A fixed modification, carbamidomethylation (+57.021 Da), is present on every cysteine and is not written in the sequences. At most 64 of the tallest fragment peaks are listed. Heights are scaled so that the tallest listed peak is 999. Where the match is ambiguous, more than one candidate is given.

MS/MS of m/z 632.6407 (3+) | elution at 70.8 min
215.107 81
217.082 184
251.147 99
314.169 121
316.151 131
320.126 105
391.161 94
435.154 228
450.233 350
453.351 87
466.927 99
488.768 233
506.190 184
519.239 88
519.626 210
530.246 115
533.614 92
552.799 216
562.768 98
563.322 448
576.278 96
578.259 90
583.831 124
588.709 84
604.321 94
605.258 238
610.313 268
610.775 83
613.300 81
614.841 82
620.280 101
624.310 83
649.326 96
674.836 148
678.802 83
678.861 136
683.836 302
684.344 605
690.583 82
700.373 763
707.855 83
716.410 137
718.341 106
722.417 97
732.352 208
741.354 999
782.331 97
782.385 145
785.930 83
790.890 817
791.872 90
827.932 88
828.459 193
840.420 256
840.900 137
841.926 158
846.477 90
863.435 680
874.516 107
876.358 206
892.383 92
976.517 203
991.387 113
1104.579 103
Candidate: TDVVDFDGALYHITSSR, 99%
Backbone bonds with an ion: 11 of 16 | Observed mass: 1894.900 Da | Residues whose order the peaks leave open: T1-D2, G8-A9, T14-R17
Fragment ions:
215.107 81 unassigned
217.082 184 b2
251.147 99 unassigned
314.169 121 int(DVV)
316.151 131 b3
320.126 105 int(FDG)
391.161 94 int(FDGA)
435.154 228 int(DFDG)
450.233 350 y4
453.351 87 unassigned
466.927 99 unassigned
488.768 233 y8++
506.190 184 unassigned
519.239 88 unassigned
519.626 210 unassigned
530.246 115 b5
533.614 92 unassigned
552.799 216 y10++
562.768 98 unassigned
563.322 448 y5
576.278 96 unassigned
578.259 90 unassigned
583.831 124 unassigned
588.709 84 unassigned
604.321 94 unassigned
605.258 238 unassigned
610.313 268 y11++
610.775 83 unassigned
613.300 81 unassigned
614.841 82 unassigned
620.280 101 unassigned
624.310 83 unassigned
649.326 96 unassigned
674.836 148 y12-H2O++
678.802 83 unassigned
678.861 136 unassigned
683.836 302 y12++
684.344 605 unassigned
690.583 82 unassigned
700.373 763 y6
707.855 83 unassigned
716.410 137 unassigned
718.341 106 unassigned
722.417 97 unassigned
732.352 208 y13-H2O++
741.354 999 y13++
782.331 97 unassigned
782.385 145 y14-NH3++
785.930 83 unassigned
790.890 817 y14++
791.872 90 unassigned
827.932 88 unassigned
828.459 193 unassigned
840.420 256 y15++
840.900 137 unassigned
841.926 158 unassigned
846.477 90 unassigned
863.435 680 y7
874.516 107 unassigned
876.358 206 unassigned
892.383 92 unassigned
976.517 203 y8
991.387 113 unassigned
1104.579 103 y10

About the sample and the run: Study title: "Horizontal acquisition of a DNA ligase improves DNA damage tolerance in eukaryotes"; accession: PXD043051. The sample was taken from Adineta vaga. Recorded for this sample: material: whole animal soluble protein extract. Proteins were digested with trypsin. The instrument was timsTOF Pro.